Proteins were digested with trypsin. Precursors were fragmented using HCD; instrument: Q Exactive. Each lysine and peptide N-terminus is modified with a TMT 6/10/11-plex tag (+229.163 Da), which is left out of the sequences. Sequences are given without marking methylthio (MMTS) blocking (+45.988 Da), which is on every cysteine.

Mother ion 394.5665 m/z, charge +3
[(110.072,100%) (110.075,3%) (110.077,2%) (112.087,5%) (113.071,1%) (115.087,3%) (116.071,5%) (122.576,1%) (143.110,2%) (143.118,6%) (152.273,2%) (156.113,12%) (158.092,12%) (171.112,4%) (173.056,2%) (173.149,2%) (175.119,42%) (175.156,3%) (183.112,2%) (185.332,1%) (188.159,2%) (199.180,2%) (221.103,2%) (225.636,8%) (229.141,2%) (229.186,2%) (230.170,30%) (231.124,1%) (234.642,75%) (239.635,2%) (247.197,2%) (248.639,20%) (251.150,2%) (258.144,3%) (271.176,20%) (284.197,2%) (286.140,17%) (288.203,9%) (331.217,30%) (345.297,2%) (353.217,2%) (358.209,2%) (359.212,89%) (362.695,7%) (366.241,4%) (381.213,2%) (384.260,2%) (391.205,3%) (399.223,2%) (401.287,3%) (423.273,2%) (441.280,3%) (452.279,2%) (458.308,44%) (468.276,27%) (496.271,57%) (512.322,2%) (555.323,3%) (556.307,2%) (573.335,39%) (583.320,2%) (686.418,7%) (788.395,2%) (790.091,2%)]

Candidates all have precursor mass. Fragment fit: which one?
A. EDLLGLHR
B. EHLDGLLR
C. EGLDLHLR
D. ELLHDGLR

Select B (EHLDGLLR). Matched b and y ions: 2 for A, 11 for B, 3 for C and 3 for D.

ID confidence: near certain, 99%
What each peak is:
ion	m/z
imm(H)	110.07
imm(R-NH3)	112.09
int. GL-CO	143.12
y1-NH3+	158.09
int. GL	171.11
int. DG	173.06
y1+	175.12
intact tag	230.17
b2-H2O++	239.64
b2++	248.64
int. HL	251.15
y2-NH3+	271.18
int. GLL	284.20
int. LDG	286.14
y2+	288.20
a1+	331.22
b1+	359.21
b4++	362.70
y3-NH3+	384.26
b5++	391.21
int. LDGL	399.22
y3+	401.29
y4-NH3+	441.28
y4+	458.31
a2+	468.28
b2+	496.27
y5-H2O+	555.32
y5-NH3+	556.31
y5+	573.34
y6+	686.42